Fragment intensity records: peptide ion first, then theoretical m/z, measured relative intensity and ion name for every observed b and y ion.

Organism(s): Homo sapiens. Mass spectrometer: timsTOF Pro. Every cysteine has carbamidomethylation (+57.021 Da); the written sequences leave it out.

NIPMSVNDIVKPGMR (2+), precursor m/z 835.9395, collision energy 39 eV
228.13 : 47 = b2
325.19 : 8 = b3
363.18 : 8 = y3
456.23 : 30 = b4
460.23 : 100 = y4
543.26 : 9 = b5
588.33 : 60 = y5
642.33 : 27 = b6
687.40 : 19 = y6
756.37 : 50 = b7
800.48 : 36 = y7
915.51 : 34 = y8
984.48 : 20 = b9
1029.55 : 45 = y9
1083.55 : 16 = b10
1128.62 : 18 = y10
1215.65 : 26 = y11
1346.69 : 23 = y12
1443.74 : 8 = y13

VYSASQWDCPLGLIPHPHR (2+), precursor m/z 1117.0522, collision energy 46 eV
409.23 : 100 = y3
508.24 : 59 = b5
636.30 : 24 = b6
643.34 : 43 = y5
822.38 : 22 = b7
869.51 : 72 = y7
926.53 : 52 = y8
937.41 : 50 = b8
1039.62 : 85 = y9
1411.73 : 22 = y12

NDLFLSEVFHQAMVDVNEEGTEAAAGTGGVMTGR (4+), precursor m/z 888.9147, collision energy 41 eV
230.08 : 45 = b2
232.14 : 43 = y2
333.19 : 15 = y3
343.16 : 100 = b3
464.23 : 30 = y4
490.23 : 74 = b4
563.30 : 12 = y5
603.31 : 28 = b5
620.32 : 6 = y6
639.81 : 51 = y14^2+
665.82 : 25 = b11^2+
677.34 : 46 = y7
690.35 : 16 = b6
701.34 : 55 = b12^2+
732.84 : 22 = y16^2+
766.86 : 26 = b13^2+
778.39 : 23 = y8
819.39 : 33 = b7
835.41 : 75 = y9
854.38 : 14 = y18^2+
873.91 : 31 = b15^2+
906.45 : 51 = y10
918.46 : 28 = b8
977.48 : 25 = y11
980.47 : 27 = b17^2+
1044.99 : 46 = b18^2+
1048.52 : 34 = y12
1076.49 : 6 = y22^2+
1177.56 : 41 = y13
1202.58 : 7 = b10
1244.56 : 7 = y25^2+
1278.61 : 20 = y14
1288.58 : 26 = b23^2+
1330.64 : 24 = b11
1631.79 : 53 = b14

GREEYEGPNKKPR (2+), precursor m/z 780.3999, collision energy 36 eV
214.13 : 100 = b2
272.17 : 53 = y2
472.22 : 52 = b4
739.46 : 31 = y6
764.32 : 38 = b6
796.48 : 43 = y7
821.34 : 47 = b7
1160.53 : 48 = b10
1288.63 : 55 = b11
1385.68 : 68 = b12

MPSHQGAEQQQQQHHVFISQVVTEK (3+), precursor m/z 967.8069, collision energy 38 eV
377.20 : 14 = y3
453.19 : 100 = b4
476.27 : 37 = y4
581.25 : 76 = b5
643.86 : 79 = y11^2+
709.31 : 76 = b7
790.43 : 64 = y7
808.36 : 29 = b14^2+
876.88 : 50 = b15^2+
926.42 : 96 = b16^2+
966.41 : 30 = b9
968.51 : 92 = y16^2+
1149.65 : 36 = y10
1161.09 : 53 = y20^2+
1225.11 : 45 = y21^2+

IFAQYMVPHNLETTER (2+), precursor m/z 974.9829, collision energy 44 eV
332.20 : 43 = b3
405.21 : 32 = y3
460.26 : 42 = b4
506.26 : 23 = y4
623.32 : 57 = b5
635.30 : 46 = y5
748.38 : 30 = y6
754.36 : 34 = b6
853.43 : 37 = b7
862.43 : 27 = y7
999.49 : 15 = y8
1096.54 : 100 = y9
1195.61 : 34 = y10
1201.58 : 7 = b10
1326.65 : 28 = y11
1443.71 : 28 = b12
1489.71 : 8 = y12
1617.77 : 38 = y13

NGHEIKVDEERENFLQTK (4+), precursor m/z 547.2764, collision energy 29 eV
248.16 : 53 = y2
340.18 : 26 = b6^2+
376.22 : 55 = y3
389.71 : 47 = b7^2+
438.17 : 100 = b4
489.30 : 31 = y4
551.26 : 55 = b5
582.80 : 52 = y9^2+
636.37 : 9 = y5
647.33 : 60 = y10^2+
704.84 : 80 = y11^2+
754.37 : 95 = y12^2+
775.86 : 51 = b13^2+
818.42 : 23 = y13^2+
849.40 : 9 = b14^2+
874.96 : 39 = y14^2+
939.48 : 9 = y15^2+

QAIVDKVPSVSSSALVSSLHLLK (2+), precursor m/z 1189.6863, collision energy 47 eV
313.19 : 89 = b3
373.28 : 40 = y3
412.26 : 94 = b4
510.34 : 78 = y4
527.28 : 17 = b5
655.38 : 71 = b6
710.46 : 17 = y6
754.45 : 100 = b7
797.49 : 52 = y7
1009.64 : 17 = y9
1037.60 : 81 = b10

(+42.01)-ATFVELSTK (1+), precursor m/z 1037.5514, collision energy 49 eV
215.10 : 25 = b2
335.19 : 41 = y3
362.17 : 35 = b3
448.28 : 42 = y4
461.24 : 69 = b4
577.32 : 31 = y5
590.28 : 100 = b5
676.39 : 14 = y6
703.37 : 24 = b6
790.40 : 21 = b7
823.46 : 31 = y7
924.50 : 13 = y8

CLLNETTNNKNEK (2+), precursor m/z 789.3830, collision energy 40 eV
274.12 : 100 = b2
276.16 : 49 = y2
387.21 : 52 = b3
390.20 : 17 = y3
501.25 : 25 = b4
518.29 : 21 = y4
630.29 : 17 = b5
632.34 : 23 = y5
746.38 : 10 = y6
847.43 : 21 = y7
948.47 : 20 = y8
1060.47 : 4 = b9
1077.52 : 17 = y9
1188.57 : 8 = b10
1191.56 : 18 = y10
1304.64 : 11 = y11

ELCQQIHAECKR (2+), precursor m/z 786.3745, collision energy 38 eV
303.21 : 46 = y2
403.16 : 88 = b3
463.24 : 54 = y3
531.22 : 100 = b4
592.29 : 28 = y4
659.28 : 58 = b5
663.32 : 97 = y5
772.37 : 37 = b6
800.38 : 91 = y6
909.42 : 50 = b7
913.47 : 53 = y7
1041.53 : 32 = y8
1169.58 : 33 = y9
1329.62 : 27 = y10
1397.63 : 53 = b11

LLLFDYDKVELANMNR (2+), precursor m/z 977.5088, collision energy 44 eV
227.18 : 89 = b2
340.26 : 100 = b3
420.20 : 39 = y3
487.33 : 20 = b4
534.25 : 48 = y4
602.35 : 23 = b5
605.28 : 66 = y5
718.37 : 77 = y6
765.42 : 44 = b6
847.41 : 53 = y7
880.45 : 41 = b7
946.48 : 41 = y8
1008.54 : 55 = b8
1074.57 : 35 = y9
1107.61 : 30 = b9
1189.60 : 24 = y10

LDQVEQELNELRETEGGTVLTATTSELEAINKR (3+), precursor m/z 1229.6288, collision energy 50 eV
417.26 : 60 = y3
530.34 : 63 = y4
585.29 : 87 = b5
601.38 : 59 = y5
631.34 : 64 = y11^2+
713.35 : 37 = b6
730.42 : 84 = y6
773.93 : 51 = y14^2+
823.46 : 76 = y15^2+
842.39 : 30 = b7
843.50 : 93 = y7
1021.49 : 100 = b18^2+
1069.52 : 84 = b9
1160.63 : 14 = y10
1178.09 : 16 = b21^2+
1309.69 : 17 = y24^2+
1332.71 : 94 = y12
1366.71 : 51 = y25^2+
1665.85 : 29 = y30^2+

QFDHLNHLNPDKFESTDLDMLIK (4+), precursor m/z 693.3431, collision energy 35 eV
260.20 : 94 = y2
373.28 : 100 = y3
474.76 : 12 = y8^2+
503.25 : 13 = b8^2+
504.32 : 55 = y4
528.22 : 55 = b4
560.27 : 57 = b9^2+
608.80 : 77 = b10^2+
619.35 : 41 = y5
641.30 : 43 = b5
666.31 : 60 = b11^2+
720.38 : 71 = y12^2+
730.36 : 32 = b12^2+
732.43 : 28 = y6
755.35 : 37 = b6
777.89 : 71 = y13^2+
803.89 : 51 = b13^2+
826.42 : 62 = y14^2+
847.46 : 55 = y7
883.44 : 65 = y15^2+
892.41 : 85 = b7
939.98 : 16 = y16^2+
948.51 : 13 = y8
962.45 : 30 = b16^2+
1035.54 : 35 = y9
1119.53 : 12 = b9
1134.02 : 30 = b19^2+
1164.58 : 12 = y10
1199.54 : 26 = b20^2+